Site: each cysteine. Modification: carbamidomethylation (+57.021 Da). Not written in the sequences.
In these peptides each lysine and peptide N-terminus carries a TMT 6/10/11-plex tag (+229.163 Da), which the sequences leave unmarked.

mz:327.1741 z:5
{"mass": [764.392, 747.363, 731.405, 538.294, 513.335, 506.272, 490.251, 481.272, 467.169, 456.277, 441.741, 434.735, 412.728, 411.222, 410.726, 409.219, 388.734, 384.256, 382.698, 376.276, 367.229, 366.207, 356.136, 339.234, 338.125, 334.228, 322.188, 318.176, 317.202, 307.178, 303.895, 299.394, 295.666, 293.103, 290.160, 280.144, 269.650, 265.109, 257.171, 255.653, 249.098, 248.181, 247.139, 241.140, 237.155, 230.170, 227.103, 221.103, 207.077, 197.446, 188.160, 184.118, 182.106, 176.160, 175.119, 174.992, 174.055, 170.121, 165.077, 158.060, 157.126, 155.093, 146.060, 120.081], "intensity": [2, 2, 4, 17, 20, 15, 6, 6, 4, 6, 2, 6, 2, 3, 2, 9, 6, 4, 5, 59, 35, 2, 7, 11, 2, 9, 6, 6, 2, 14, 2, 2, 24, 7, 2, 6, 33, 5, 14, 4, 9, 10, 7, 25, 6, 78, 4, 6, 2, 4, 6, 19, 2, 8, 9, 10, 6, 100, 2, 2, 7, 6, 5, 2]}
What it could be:
1) HNGPEHW(+31.99)HK	highly likely, 90%
Mods: dioxidation on W7 | Molecular formula: C67[13C]8H108N20[15N]2O19 | Theoretical neutral mass: 1630.8370 Da | Mass error: -1.8 ppm | Bonds covered: 8 of 8 | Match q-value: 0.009 | Neutral mass: 1630.834 Da
Fragment assignments:
mz,ion
230.170,cleaved tag
376.276,y1+
367.229,b1+
269.650,b3++
241.140,b2++
513.335,y2+
184.118,b1++
538.294,b3+
257.171,y2++
339.234,a1+
434.735,y4++
318.176,b4++
490.251,y5-H2O++
481.272,b2+
382.698,b5++
731.405,y3+
764.392,b5+
366.207,y3++
290.160,y4+++
747.363,b5-NH3+

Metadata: The sample was sourced from Homo sapiens. Digestion was done with trypsin. The instrument was Q Exactive, and the fragmentation method was HCD.